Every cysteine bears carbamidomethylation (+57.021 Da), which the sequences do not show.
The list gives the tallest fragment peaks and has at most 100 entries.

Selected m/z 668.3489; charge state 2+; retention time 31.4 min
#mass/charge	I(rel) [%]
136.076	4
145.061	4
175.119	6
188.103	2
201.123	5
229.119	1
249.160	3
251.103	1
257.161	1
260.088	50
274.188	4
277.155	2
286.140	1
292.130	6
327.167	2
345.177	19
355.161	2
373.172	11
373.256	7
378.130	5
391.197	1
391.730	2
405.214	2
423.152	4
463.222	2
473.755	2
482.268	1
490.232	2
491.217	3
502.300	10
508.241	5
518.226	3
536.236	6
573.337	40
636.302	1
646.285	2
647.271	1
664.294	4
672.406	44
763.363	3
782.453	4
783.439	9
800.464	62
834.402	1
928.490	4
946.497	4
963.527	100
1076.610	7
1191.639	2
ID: SGDIYQVAEVVR
Estimated probability: 99%
Modifications: none
Calculated mass: 1334.6830 Da
Mass error: +0.2 ppm
Intensity explained: 95%
Cleavages seen: 10 of 11
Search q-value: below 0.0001
Protein: RNA polymerase-binding transcription factor CarD (carD, A0A0D8FXJ4)
Protein positions: 98-109
Organism: Ferrimicrobium acidiphilum
Fragment assignments:
175.12 y1
274.19 y2
373.26 y3
502.30 y4
573.34 y5
672.41 y6
800.46 y7
963.53 y8
482.27 y8^2
1076.61 y9
1191.64 y10
145.06 b2
260.09 b3
373.17 b4
536.24 b5
664.29 b6
763.36 b7
834.40 b8
257.16 y2-NH3
782.45 y7-H2O
783.44 y7-NH3
391.73 y7-H2O^2
946.50 y8-NH3
473.76 y8-NH3^2
355.16 b4-H2O
518.23 b5-H2O
646.29 b6-H2O
647.27 b6-NH3
345.18 a4
508.24 a5
636.30 a6
201.12 int(DI-CO)
229.12 int(DI)
249.16 int(IY-CO)
277.16 int(IY)
286.14 int(GDI)
292.13 int(YQ)
391.20 int(YQV)
405.21 int(IYQ)
136.08 imm Y

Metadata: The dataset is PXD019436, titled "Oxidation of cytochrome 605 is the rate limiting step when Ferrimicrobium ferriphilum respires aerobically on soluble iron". The material is from Ferrimicrobium acidiphilum DSM 19497. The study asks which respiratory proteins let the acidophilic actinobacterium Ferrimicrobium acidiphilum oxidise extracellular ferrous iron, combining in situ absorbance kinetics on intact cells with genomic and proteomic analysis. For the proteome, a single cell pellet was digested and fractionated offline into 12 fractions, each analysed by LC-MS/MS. Sample conditions: strain: DSM 19497; material: cells. Proteins were proteolysed with trypsin. Mass spectrometer: Orbitrap Fusion. Fragmentation method: HCD.